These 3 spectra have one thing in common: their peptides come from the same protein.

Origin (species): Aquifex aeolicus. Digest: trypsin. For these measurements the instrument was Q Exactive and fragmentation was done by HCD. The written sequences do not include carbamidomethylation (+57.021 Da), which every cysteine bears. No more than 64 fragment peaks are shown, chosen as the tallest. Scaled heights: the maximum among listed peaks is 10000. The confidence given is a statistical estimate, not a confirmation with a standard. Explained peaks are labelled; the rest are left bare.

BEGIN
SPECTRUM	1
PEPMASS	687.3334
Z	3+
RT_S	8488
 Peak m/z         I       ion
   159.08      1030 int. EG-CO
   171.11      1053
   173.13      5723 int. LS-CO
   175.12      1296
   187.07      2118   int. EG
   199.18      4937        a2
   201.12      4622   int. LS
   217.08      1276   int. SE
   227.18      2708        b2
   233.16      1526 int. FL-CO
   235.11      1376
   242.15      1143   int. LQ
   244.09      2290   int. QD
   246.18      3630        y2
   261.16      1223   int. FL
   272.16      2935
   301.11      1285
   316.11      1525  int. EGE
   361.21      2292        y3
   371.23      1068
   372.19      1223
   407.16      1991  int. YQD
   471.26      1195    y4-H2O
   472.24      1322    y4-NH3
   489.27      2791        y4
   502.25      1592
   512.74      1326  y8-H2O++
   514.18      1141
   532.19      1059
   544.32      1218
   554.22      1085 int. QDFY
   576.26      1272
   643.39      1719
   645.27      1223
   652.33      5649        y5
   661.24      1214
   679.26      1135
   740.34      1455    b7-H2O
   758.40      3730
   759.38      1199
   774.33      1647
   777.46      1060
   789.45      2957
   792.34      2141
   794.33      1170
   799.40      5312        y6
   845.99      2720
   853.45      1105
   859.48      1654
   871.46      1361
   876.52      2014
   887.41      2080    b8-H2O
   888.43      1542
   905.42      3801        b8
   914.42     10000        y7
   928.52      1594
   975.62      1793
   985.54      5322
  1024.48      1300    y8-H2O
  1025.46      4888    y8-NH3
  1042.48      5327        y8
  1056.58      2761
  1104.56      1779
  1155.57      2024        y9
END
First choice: ILSEGEEFLQDFYQDVK
Probability correct: 99%

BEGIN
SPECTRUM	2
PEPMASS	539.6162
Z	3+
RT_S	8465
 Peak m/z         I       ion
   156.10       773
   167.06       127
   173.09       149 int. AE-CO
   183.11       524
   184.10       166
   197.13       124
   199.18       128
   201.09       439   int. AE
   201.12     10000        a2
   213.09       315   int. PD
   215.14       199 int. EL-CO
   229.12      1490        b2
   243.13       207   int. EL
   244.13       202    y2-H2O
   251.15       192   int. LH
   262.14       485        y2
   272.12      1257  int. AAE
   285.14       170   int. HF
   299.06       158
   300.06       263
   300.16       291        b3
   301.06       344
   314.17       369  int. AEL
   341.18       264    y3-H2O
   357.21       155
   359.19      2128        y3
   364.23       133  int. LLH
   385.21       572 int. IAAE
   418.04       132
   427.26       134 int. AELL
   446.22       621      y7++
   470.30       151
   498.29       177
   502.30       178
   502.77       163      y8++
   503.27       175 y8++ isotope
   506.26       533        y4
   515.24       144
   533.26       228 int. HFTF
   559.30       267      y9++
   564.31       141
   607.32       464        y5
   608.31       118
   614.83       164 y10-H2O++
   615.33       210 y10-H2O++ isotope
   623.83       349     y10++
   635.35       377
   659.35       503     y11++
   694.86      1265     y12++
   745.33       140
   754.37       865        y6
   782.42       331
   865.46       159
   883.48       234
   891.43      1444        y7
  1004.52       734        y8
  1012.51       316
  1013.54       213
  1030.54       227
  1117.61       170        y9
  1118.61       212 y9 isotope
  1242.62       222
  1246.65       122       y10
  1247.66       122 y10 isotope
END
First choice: DIAAELLHFTFPDK
Probability correct: 99%

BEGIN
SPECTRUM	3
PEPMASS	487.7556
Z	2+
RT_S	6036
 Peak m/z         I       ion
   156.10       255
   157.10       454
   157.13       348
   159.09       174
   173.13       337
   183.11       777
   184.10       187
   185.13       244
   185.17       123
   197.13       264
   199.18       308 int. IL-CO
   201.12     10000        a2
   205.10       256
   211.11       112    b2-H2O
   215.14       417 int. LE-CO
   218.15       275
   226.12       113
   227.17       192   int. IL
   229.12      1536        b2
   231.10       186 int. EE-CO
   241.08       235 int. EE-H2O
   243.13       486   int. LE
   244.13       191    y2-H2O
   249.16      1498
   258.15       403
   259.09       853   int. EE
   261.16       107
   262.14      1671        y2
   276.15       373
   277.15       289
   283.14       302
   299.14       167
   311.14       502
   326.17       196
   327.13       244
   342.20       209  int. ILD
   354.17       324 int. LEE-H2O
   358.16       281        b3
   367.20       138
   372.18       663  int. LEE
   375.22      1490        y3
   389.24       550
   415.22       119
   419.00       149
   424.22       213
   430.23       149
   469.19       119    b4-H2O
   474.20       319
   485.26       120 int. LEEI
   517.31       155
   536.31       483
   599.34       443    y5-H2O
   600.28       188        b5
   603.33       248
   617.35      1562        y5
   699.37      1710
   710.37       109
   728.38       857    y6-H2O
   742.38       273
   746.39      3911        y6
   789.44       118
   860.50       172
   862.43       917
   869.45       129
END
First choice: DLEEILDK
Probability correct: 90%

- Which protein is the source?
  Uncharacterized protein (aq_397, O66716).

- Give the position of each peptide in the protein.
  ILSEGEEFLQDFYQDVK (27-43), DLEEILDK (65-72), DIAAELLHFTFPDK (140-153).

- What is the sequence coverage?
  They account for 39 of the protein's 272 residues (14%).